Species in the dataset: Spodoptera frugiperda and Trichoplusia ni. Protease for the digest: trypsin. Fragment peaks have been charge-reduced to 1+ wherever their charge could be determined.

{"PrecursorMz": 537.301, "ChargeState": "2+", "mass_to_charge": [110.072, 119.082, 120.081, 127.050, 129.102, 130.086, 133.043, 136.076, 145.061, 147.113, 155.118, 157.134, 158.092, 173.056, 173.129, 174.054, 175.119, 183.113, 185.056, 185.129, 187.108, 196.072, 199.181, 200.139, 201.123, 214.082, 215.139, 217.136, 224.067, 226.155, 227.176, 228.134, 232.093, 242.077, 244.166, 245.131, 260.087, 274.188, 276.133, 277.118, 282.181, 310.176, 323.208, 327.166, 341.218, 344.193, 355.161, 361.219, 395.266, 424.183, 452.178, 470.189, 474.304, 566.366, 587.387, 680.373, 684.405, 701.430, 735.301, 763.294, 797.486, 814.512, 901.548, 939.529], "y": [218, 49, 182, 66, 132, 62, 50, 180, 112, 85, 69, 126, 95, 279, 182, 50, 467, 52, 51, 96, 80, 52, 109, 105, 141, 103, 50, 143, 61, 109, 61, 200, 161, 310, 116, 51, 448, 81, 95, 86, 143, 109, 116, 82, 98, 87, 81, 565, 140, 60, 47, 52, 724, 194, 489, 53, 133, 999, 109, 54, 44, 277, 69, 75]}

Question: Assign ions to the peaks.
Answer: 175.119 = y1 +R | 274.188 = y2 +V | 361.219 = y3 +S | 474.304 = y4 +I | 587.387 = y5 +L | 701.430 = y6 +N | 814.512 = y7 +L | 901.548 = y8 +S | 173.056 = b2 +DG | 260.087 = b3 +S | 158.092 = y1-NH3 | 344.193 = y3-NH3 | 684.405 = y6-NH3 | 797.486 = y7-NH3 | 242.077 = b3-H2O | 355.161 = b4-H2O | 470.189 = b5-NH3 | 145.061 = a2 | 232.093 = a3 | 173.129 = int SL-CO | 183.113 = int SL-H2O | 187.108 = int SV | 199.181 = int LI-CO | 200.139 = int LN-CO | 201.123 = int SL | 227.176 = int LI | 228.134 = int LN | 341.218 = int LNL

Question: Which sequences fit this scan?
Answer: DGSLNLISVR
ID confidence: 0.99
Competing matches: n/a

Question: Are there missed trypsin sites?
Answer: None present.

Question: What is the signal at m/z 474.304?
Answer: At m/z 474.304: y4, corresponding to the last 4 residues (ISVR), charge 1+.

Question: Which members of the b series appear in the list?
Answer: b2 and b3.